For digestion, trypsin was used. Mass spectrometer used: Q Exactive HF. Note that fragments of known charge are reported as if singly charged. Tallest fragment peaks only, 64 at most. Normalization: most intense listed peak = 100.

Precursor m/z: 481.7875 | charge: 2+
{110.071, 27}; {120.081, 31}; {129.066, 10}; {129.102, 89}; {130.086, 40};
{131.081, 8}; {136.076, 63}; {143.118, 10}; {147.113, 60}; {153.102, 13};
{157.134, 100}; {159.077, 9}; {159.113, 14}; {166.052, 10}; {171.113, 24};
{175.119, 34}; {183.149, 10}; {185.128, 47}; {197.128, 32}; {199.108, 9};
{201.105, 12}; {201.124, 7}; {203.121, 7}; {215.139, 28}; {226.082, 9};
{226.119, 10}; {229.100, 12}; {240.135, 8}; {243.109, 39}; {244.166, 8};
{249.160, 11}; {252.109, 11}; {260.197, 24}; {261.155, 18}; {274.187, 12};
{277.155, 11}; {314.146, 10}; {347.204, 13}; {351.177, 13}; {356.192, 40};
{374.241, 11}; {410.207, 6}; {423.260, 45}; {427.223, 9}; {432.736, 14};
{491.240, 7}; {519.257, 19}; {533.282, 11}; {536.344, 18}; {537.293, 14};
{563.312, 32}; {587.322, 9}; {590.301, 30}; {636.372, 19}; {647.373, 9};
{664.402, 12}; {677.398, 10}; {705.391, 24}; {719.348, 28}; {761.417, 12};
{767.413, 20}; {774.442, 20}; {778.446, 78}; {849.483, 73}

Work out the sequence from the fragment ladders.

The precursor m/z of 481.7875 at charge 2+ translates to a neutral mass of 961.560 Da.

y series (read from the C-terminus; start 19.018, water plus a proton):
y1 147.113: +128.095 = K
y2 260.197: +113.084 = L/I
y3 423.260: +163.063 = Y
y4 536.344: +113.084 = L/I
y5 664.402: +128.058 = Q
y6 778.446: +114.044 = N
y7 849.483: +71.037 = A
Last y ion to MH+: 113.08 = L/I

Assigned peptide LANQLYLK, theoretical mass 961.560 Da. These steps cannot tell L from I.

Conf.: very strong
Fragment ions: 147.113 is y_1, 260.197 is y_2, 423.260 is y_3, 536.344 is y_4, 664.402 is y_5, 778.446 is y_6, 849.483 is y_7, 185.128 is b_2, 129.102 is y_1-H2O, 130.086 is y_1-NH3, 647.373 is y_5-NH3, 761.417 is y_6-NH3, 410.207 is b_4-NH3, 157.134 is a_2, 243.109 is int(NQ), 249.160 is int(LY-CO), 277.155 is int(LY), 314.146 is int(ANQ), 356.192 is int(NQL), 519.257 is int(NQLY), 136.076 is Y immonium